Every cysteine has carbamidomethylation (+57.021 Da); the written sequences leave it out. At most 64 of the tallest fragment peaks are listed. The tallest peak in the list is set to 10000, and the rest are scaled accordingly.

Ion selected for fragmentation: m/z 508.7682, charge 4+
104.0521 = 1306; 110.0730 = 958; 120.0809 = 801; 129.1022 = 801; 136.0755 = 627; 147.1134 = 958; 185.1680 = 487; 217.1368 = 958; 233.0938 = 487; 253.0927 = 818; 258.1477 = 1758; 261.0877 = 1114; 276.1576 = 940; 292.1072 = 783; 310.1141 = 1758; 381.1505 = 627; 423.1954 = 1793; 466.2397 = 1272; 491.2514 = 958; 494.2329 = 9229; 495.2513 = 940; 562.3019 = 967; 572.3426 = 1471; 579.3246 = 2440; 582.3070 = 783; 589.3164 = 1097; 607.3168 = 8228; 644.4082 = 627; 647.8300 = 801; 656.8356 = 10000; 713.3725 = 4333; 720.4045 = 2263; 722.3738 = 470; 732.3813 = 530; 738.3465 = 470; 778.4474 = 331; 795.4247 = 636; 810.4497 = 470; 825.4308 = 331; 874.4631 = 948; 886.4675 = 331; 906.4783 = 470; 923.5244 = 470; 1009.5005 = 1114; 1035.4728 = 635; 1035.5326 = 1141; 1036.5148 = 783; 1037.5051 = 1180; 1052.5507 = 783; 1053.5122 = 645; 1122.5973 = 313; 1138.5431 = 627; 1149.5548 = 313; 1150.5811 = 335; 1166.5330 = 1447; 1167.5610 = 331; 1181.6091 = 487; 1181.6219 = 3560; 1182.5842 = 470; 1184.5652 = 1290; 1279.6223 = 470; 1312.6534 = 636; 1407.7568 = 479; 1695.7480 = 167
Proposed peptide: GHDLALIMEEIRSKYEK
Estimated confidence: confident
Modified residues: none | Monoisotopic mass: 2031.0459 Da | Mass error: -1.1 ppm | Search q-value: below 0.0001 | Residues the ladder does not order: G1-D3, R12-Y15
Peak identities:
mz,ion
104.0521,imm(M)
110.0730,imm(H)
129.1022,y1-H2O
136.0755,imm(Y)
147.1134,y1
233.0938,int. ME-CO
253.0927,int. HD
258.1477,y2-H2O
261.0877,int. ME
276.1576,y2
292.1072,b3-H2O
310.1141,b3
423.1954,b4
466.2397,a5
494.2329,b5
579.3246,a6
582.3070,y9-H2O++
589.3164,b6-H2O
607.3168,b6
647.8300,y10-H2O++
656.8356,y10++
713.3725,y11++
720.4045,b7
810.4497,y6
923.5244,y7
1035.5326,y8-NH3
1181.6219,y9
1312.6534,y10
1407.7568,y11-H2O

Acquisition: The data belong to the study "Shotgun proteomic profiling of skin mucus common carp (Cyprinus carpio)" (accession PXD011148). Sampled organism(s): Cyprinus carpio. Recorded for this sample: material: skin mucus; treatment: Ichthyophthirius multifiliis exposure by cohabitation; time: 9 days post-exposure; group: exposed 9 days. Proteins were subjected to digestion with trypsin. Note that the instrument was TripleTOF 5600.